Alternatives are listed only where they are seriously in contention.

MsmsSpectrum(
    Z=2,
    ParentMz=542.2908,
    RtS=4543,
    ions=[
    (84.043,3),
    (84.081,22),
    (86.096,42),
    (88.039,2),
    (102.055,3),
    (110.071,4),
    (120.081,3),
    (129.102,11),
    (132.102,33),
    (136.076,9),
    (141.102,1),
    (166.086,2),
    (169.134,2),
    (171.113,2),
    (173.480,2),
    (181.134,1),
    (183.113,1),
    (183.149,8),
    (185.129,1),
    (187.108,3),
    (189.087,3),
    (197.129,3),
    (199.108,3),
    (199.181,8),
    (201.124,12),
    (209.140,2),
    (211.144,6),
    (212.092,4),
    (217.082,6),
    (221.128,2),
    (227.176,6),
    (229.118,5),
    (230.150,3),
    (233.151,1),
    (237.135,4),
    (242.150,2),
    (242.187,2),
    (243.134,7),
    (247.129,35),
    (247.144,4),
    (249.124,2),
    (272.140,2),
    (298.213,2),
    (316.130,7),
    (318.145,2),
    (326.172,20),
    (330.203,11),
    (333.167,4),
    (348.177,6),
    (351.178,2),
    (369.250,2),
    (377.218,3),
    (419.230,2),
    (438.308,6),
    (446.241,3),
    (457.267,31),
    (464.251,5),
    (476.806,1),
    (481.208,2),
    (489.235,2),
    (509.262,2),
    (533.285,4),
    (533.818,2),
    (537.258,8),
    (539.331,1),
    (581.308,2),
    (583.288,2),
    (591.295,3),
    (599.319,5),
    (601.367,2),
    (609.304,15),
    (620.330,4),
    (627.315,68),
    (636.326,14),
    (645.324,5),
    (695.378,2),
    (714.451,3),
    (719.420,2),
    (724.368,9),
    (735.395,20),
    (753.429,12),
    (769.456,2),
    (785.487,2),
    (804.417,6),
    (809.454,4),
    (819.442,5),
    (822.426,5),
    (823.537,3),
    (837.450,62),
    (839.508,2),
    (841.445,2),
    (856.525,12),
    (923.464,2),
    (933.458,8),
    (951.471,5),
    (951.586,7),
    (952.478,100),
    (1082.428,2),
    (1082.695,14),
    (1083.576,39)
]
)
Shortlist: {"KTFSYPLDL": "99%"}
Calculated mass: 1082.5648 Da | Matched intensity: 65% | Backbone bonds with an ion: 7 of 8 | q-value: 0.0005 | Order not fixed by the main ion series: K1-T2
Identified fragments: 132.102 [y1] | 247.129 [y2] | 457.267 [y4] | 620.330 [y5] | 230.150 [b2] | 377.218 [b3] | 464.251 [b4] | 627.315 [b5] | 724.368 [b6] | 837.450 [b7] | 419.230 [b7 2+] | 952.478 [b8] | 229.118 [y2-H2O] | 446.241 [b4-H2O] | 609.304 [b5-H2O] | 819.442 [b7-H2O] | 599.319 [a5] | 809.454 [a7] | 533.285 [precursor-H2O 2+] | 1083.576 [precursor] | 183.149 [internal-PL-CO] | 211.144 [internal-PL] | 221.128 [internal-TF-CO] | 249.124 [internal-TF] | 326.172 [internal-PLD] | 489.235 [internal-YPLD] | 84.081 [K-NH3 immonium] | 86.096 [L/I immonium] | 88.039 [D immonium] | 120.081 [F immonium] | 136.076 [Y immonium]

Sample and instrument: Sampled organism(s): Homo sapiens. Conditions of this sample: run type: fraction series; strain: SK-N-MC expressing HLA-A*02:01; material: cells; health: Ewing sarcoma; treatment: untreated; extract: HLA class I peptides (bb7.2 immunoprecipitation); fraction: 8. There was no protease digestion in this experiment. Instrument: Orbitrap Fusion.